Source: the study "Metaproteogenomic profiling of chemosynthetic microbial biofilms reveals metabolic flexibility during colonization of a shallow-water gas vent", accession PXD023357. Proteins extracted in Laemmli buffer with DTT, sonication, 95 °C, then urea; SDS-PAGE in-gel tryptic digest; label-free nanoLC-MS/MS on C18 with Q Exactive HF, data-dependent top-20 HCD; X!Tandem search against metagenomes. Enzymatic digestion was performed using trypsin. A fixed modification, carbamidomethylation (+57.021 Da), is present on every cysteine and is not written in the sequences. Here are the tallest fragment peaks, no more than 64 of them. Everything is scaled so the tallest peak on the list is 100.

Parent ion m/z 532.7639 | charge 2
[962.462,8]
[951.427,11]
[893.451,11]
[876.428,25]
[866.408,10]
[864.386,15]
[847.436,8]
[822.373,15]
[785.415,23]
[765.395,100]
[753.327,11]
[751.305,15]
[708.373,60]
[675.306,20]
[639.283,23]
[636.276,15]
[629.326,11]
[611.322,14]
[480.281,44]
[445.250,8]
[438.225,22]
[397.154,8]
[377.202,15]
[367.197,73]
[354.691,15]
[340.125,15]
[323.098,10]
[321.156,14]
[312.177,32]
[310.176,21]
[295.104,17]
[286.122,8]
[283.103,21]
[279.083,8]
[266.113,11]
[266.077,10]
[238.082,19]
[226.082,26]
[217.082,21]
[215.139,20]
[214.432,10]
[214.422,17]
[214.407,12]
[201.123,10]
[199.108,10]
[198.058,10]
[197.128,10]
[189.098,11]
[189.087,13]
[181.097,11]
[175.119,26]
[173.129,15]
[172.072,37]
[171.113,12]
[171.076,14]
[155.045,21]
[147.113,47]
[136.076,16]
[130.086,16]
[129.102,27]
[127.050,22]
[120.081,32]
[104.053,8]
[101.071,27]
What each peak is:
101.071	immonium Q
104.053	immonium M
129.102	y1-H2O
130.086	y1-NH3
136.076	immonium Y
147.113	y1
155.045	b2-NH3
171.113	internal LG
172.072	b2
283.103	b3-NH3
286.122	internal GPM
310.176	y2
340.125	b4-NH3
354.691	y6(2+)
367.197	y3
480.281	y4
611.322	y5
708.373	y6
765.395	y7
876.428	y8-NH3
893.451	y8
Best match: GNQGPMLGYK
ID confidence: almost certain
Elemental formula: C46H73N13O14S
Precursor mass error: +1.1 ppm
Matched intensity: 49%
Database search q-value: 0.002
Measured neutral mass: 1063.513 Da
Order taken from the database: G1-N2